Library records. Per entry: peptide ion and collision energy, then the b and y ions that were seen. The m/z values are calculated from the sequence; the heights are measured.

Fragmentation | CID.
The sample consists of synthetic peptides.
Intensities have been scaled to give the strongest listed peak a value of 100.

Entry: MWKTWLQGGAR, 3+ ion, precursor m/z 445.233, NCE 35
(244.632,4) y5^2,
(301.174,3) y6^2,
(303.178,3) y3,
(318.127,11) b2,
(360.199,24) y4,
(423.720,16) b6^2,
(487.749,4) b7^2,
(488.258,20) y5,
(508.785,48) y9^2,
(601.825,100) y10^2,
(733.349,2) b5,
(846.433,3) b6,
(888.469,3) y8

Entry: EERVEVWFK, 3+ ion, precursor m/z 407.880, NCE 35
(147.113,3) y1,
(240.634,15) y3^2,
(290.168,38) y4^2,
(294.181,14) y2,
(354.689,15) y5^2,
(480.261,100) y3,
(482.274,7) y7^2,
(546.795,1) y8^2,
(579.329,83) y4,
(708.372,13) y5

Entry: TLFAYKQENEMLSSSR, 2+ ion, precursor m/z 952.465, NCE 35
(349.183,3) y3,
(362.207,9) b3,
(433.245,9) b4,
(436.215,19) y4,
(462.216,1) y8^2,
(491.256,1) b8^2,
(526.737,2) y9^2,
(549.299,14) y5,
(590.767,2) y10^2,
(596.308,8) b5,
(612.798,3) b10^2,
(654.814,12) y11^2,
(678.319,1) b11^2,
(680.340,23) y6,
(724.403,4) b6,
(734.861,4) b12^2,
(736.346,23) y12^2,
(771.865,26) y13^2,
(778.377,2) b13^2,
(809.382,11) y7,
(821.893,3) b14^2,
(845.399,74) y14^2,
(852.461,20) b7,
(865.409,2) b15^2,
(901.941,4) y15^2,
(923.425,32) y8,
(981.504,8) b8,
(1052.468,46) y9,
(1095.547,4) b9,
(1180.526,100) y10,
(1224.589,7) b10,
(1308.621,50) y11,
(1355.630,5) b11,
(1468.714,9) b12,
(1471.685,26) y12,
(1542.722,8) y13,
(1555.746,2) b13,
(1642.778,1) b14,
(1689.790,4) y14,
(1729.810,1) b15

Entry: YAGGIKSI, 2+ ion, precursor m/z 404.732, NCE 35
(132.102,1) y1,
(219.134,4) y2,
(235.108,50) b2,
(292.129,3) b3,
(323.200,1) y7^2,
(339.184,2) b7^2,
(347.229,9) y3,
(349.151,3) b4,
(460.313,3) y4,
(462.235,6) b5,
(517.334,5) y5,
(574.356,100) y6,
(590.330,3) b6,
(645.393,10) y7,
(677.362,5) b7

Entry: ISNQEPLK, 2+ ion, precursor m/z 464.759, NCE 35
(147.113,5) y1,
(201.123,30) b2,
(260.197,2) y2,
(315.166,2) b3,
(357.250,33) y3,
(364.701,13) y6^2,
(408.217,9) y7^2,
(443.225,13) b4,
(486.292,17) y4,
(572.267,14) b5,
(614.351,12) y5,
(669.320,2) b6,
(728.394,100) y6,
(782.404,11) b7,
(815.426,64) y7

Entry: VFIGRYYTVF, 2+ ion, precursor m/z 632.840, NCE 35
(247.144,13) b2,
(265.155,13) y2,
(360.228,4) b3,
(366.202,4) y3,
(450.242,1) b7^2,
(500.766,38) b8^2,
(509.771,14) y8^2,
(529.266,3) y4,
(550.300,100) b9^2,
(573.351,6) b5,
(583.306,4) y9^2,
(692.329,1) y5,
(736.414,6) b6,
(848.430,1) y6,
(899.477,26) b7,
(905.452,17) y7,
(1000.525,49) b8,
(1018.536,21) y8,
(1099.594,38) b9

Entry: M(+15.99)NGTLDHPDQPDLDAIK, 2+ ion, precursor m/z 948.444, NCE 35
(331.234,13) y3,
(420.155,3) b4,
(441.692,8) b8^2,
(446.261,5) y4,
(450.245,3) y8^2,
(559.345,28) y5,
(624.815,3) y11^2,
(648.266,18) b6,
(669.275,5) b12^2,
(682.328,3) y12^2,
(738.870,5) y13^2,
(771.425,38) y7,
(783.330,10) b14^2,
(785.325,44) b7,
(789.394,3) y14^2,
(817.905,28) y15^2,
(818.849,21) b15^2,
(874.926,3) y16^2,
(875.391,13) b16^2,
(882.377,36) b8,
(899.483,33) y8,
(997.404,44) b9,
(1014.510,10) y9,
(1111.563,100) y10,
(1125.463,31) b10,
(1248.622,38) y11,
(1337.543,28) b12,
(1363.649,15) y12,
(1450.627,5) b13,
(1476.733,8) y13,
(1565.654,13) b14,
(1636.691,8) b15,
(1749.775,5) b16

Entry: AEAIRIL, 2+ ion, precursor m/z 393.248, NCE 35
(132.102,2) y1,
(201.087,49) b2,
(245.186,3) y2,
(272.124,11) b3,
(293.208,2) y5^2,
(327.700,3) b6^2,
(357.729,5) y6^2,
(385.208,11) b4,
(401.287,12) y3,
(514.371,18) y4,
(541.309,3) b5,
(585.408,100) y5,
(654.393,6) b6

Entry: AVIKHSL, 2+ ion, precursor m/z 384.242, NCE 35
(132.102,3) y1,
(171.113,32) b2,
(219.134,20) y2,
(242.648,1) y4^2,
(275.179,2) b5^2,
(284.197,8) b3,
(299.190,46) y5^2,
(318.695,29) b6^2,
(348.724,18) y6^2,
(356.193,13) y3,
(412.292,2) b4,
(484.288,25) y4,
(549.351,9) b5,
(597.372,100) y5,
(636.383,7) b6,
(696.440,1) y6

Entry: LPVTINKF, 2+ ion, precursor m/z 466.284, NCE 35
(166.086,13) y1,
(211.144,15) b2,
(294.181,3) y2,
(310.213,9) b3,
(361.216,6) y6^2,
(383.745,10) b7^2,
(408.224,7) y3,
(409.742,100) y7^2,
(411.260,9) b4,
(521.308,13) y4,
(524.344,5) b5,
(622.356,29) y5,
(638.387,6) b6,
(721.424,31) y6,
(766.482,17) b7,
(818.477,14) y7

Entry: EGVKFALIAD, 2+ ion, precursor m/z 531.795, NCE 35
(205.082,50) y2,
(318.166,16) y3,
(373.216,6) b7^2,
(414.235,6) b4,
(429.758,34) b8^2,
(431.250,12) y4,
(465.276,100) b9^2,
(467.274,6) y9^2,
(502.287,6) y5,
(632.340,6) b6,
(649.356,3) y6,
(745.424,22) b7,
(777.451,6) y7,
(858.508,78) b8,
(929.545,3) b9